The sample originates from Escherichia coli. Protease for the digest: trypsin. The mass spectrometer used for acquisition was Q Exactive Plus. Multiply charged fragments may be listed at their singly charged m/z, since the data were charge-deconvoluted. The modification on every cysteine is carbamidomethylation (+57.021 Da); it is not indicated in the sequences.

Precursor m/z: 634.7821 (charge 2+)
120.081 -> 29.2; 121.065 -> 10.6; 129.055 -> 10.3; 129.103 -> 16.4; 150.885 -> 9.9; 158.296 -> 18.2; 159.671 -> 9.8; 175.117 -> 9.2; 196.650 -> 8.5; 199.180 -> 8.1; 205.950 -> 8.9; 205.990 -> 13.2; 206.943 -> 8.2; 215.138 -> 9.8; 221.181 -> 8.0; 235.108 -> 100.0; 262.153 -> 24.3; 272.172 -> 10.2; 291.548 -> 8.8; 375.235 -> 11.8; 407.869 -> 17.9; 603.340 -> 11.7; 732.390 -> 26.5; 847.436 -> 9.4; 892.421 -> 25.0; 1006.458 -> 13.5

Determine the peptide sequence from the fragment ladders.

The precursor is at m/z 634.7821, its charge is 2+, and its neutral mass is 1267.550 Da.

The y ions, taken from the C-terminus, build up from water plus a proton (19.018):
y1 175.117: +156.099 = R
y2 262.153: +87.036 = S
y3 375.235: +113.082 = L/I
y5 603.340: +228.105 = a mass that would fit D + L/I, or E + V, or M + P, or N + N
y6 732.390: +129.050 = E
y7 892.421: +160.031 = C(+57.02)
y8 1006.458: +114.037 = N
Spacing between the final y ion and MH+: 262.10 = a mass that would fit D + F, or M + M

Putting the steps together: (262.10 Da)NCE(228.105 Da)LSR. This is not a full sequence. L = Leu or Ile.

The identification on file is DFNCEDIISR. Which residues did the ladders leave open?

Gap 262.10 -> DF (262.095)
Gap 228.105 -> DI (228.111)
The peptide's calculated mass is 1267.550 Da.

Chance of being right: 99%
Peak assignments: 235.108 [a2+]; 120.081 [Imm-F]; 732.390 [y6+]; 892.421 [y7+]; 262.153 [y2+]; 1006.458 [y8+]; 375.235 [y3+]; 603.340 [y5+]; 175.117 [y1+]